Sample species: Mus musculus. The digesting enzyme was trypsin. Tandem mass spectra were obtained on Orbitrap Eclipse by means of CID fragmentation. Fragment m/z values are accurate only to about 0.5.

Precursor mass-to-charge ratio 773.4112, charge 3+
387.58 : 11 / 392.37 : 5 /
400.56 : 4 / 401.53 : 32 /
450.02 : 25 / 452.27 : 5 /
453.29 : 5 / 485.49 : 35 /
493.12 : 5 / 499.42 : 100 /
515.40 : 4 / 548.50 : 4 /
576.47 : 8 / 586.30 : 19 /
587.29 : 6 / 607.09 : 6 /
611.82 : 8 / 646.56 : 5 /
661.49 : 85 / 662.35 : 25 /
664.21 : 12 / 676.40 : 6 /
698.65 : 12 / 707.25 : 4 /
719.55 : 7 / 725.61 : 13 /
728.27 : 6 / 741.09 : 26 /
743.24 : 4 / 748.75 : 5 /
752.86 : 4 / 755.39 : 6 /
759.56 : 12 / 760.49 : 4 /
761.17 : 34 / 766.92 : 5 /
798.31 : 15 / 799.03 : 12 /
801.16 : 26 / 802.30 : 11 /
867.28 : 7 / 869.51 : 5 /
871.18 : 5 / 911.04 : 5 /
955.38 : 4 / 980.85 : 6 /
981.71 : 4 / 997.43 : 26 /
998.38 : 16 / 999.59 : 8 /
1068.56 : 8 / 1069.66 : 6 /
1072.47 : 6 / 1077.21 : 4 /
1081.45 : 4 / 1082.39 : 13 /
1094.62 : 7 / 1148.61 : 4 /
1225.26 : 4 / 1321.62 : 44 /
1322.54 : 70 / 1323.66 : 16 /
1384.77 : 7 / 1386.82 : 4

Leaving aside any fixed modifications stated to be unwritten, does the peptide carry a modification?
Modified: yes (a TMTpro tag on the N-terminus).

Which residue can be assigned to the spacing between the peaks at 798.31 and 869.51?
The residue matching the gap of 71.20 is alanine (A), residue mass 71.04.

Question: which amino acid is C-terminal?
R = arginine.

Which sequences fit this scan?
(tmtpro)-GSGTGHPVPGVAQAPDSPAGVR
Match confidence: confident

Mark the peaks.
[(401.53, "b6^2+"), (450.02, "b7^2+"), (499.42, "b8^2+ or y10^2+"), (576.47, "b10^2+"), (586.30, "y6"), (587.29, "y6 M+1"), (661.49, "y14^2+ or b12^2+"), (664.21, "b5"), (725.61, "b13^2+"), (759.56, "y16^2+"), (761.17, "b14^2+"), (798.31, "y8"), (869.51, "y9"), (997.43, "y10 or b8"), (1068.56, "y11"), (1069.66, "y11 M+1"), (1072.47, "b21^2+"), (1094.62, "b9"), (1321.62, "y14 or b12")]

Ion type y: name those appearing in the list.
y6, y8, y9, y11 and y16.

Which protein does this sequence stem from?
Beta-1-syntrophin (Sntb1, Q99L88), residues 70 to 91.

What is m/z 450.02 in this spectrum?
m/z 450.02 represents b7^2+, namely the first 7 residues (GSGTGHP), charge 2+.

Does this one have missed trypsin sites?
There are none.